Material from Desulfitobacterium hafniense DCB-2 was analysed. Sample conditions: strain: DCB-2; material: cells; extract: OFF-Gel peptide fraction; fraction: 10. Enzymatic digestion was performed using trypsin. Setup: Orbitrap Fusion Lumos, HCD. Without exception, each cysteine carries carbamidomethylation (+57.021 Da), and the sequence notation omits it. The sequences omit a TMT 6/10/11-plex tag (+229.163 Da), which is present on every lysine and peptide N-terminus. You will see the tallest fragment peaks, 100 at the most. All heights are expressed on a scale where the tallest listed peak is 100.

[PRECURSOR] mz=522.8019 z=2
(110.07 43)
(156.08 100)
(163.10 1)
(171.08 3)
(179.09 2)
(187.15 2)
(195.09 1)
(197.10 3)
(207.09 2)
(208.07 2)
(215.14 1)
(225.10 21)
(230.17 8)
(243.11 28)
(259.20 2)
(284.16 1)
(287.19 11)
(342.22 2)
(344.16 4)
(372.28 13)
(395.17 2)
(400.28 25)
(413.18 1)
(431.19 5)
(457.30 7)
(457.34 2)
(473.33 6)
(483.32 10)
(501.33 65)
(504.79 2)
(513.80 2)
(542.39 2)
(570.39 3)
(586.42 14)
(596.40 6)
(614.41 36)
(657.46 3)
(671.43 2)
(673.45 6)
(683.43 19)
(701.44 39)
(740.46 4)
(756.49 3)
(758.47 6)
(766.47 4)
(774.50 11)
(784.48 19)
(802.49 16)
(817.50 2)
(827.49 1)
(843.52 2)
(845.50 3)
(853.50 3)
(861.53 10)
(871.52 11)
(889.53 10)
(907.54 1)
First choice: GITISTSH
Reliability: 0.99
Next best: -
Modified residues: only the fixed ones; Chemical formula: C42[13C]4H78N11[15N]O15; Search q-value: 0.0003; Protein match: Elongation factor Tu (tuf, B8G1W4); Species: Desulfitobacterium hafniense; Neutral mass: 1043.589 Da; Residues whose order the peaks leave open: none
Interpreted peaks: 110.07: imm(H) | 156.08: y1 | 187.15: int. IT-CO | 215.14: int. IT | 225.10: y2-H2O | 230.17: tag ion | 243.11: y2 | 259.20: a1 | 287.19: b1 | 344.16: y3 | 372.28: a2 | 400.28: b2 | 413.18: y4-H2O | 431.19: y4 | 473.33: a3 | 483.32: b3-H2O | 501.33: b3 | 513.80: prec-H2O++ | 586.42: a4 | 596.40: b4-H2O | 614.41: b4 | 673.45: a5 | 683.43: b5-H2O | 701.44: b5 | 774.50: a6 | 784.48: b6-H2O | 802.49: b6 | 861.53: a7 | 871.52: b7-H2O | 889.53: b7